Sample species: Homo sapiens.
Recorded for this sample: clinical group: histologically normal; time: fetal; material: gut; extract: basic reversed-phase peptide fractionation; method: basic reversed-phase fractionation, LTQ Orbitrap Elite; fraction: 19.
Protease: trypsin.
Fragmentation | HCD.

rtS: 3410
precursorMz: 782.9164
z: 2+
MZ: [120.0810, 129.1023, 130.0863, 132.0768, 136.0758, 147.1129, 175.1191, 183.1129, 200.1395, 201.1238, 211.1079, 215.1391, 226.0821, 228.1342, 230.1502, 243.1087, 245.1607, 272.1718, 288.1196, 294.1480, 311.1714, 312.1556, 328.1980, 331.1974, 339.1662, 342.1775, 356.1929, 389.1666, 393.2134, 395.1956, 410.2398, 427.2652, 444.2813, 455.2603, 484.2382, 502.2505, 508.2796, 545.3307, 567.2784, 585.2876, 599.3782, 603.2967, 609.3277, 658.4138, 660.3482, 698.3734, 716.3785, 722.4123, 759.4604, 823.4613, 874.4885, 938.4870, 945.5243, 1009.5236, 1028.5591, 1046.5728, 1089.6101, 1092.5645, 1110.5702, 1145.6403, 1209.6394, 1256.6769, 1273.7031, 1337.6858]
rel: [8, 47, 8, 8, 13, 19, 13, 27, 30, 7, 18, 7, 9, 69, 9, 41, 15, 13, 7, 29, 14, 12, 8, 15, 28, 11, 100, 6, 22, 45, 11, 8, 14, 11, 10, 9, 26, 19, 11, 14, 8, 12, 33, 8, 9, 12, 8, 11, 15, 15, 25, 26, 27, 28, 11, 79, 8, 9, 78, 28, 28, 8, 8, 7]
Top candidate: LNQVTADTLTLTM[+15.9949]K
Posterior probability: 99%
Other possibilities: none found
Mods: oxidation on M13
Intensity explained: 81%
Backbone bonds with an ion: 12 of 13
Source protein: UDP-glucuronosyltransferase 3A1 (UGT3A1, Q6NUS8)
Organism: Homo sapiens
Order taken from the database: L1-N2
Peak identities:
129.1023 y1-H2O
130.0863 y1-NH3
147.1129 y1
183.1129 internal VT-H2O
200.1395 a2
201.1238 internal VT
211.1079 b2-NH3
215.1391 internal TL
228.1342 b2
230.1502 y2-CH4SO
243.1087 internal NQ
288.1196 internal TAD
294.1480 y2
328.1980 a3
331.1974 y3-CH4SO
339.1662 b3-NH3
342.1775 internal NQV
356.1929 b3
389.1666 internal TADT
395.1956 y3
427.2652 a4
444.2813 y4-CH4SO
455.2603 b4
508.2796 y4
545.3307 y5-CH4SO
609.3277 y5
658.4138 y6-CH4SO
660.3482 y12-H2O++
722.4123 y6
759.4604 y7-CH4SO
823.4613 y7
874.4885 y8-CH4SO
938.4870 y8
945.5243 y9-CH4SO
1009.5236 y9
1046.5728 y10-CH4SO
1092.5645 y10-H2O
1110.5702 y10
1145.6403 y11-CH4SO
1209.6394 y11
1273.7031 y12-CH4SO
1337.6858 y12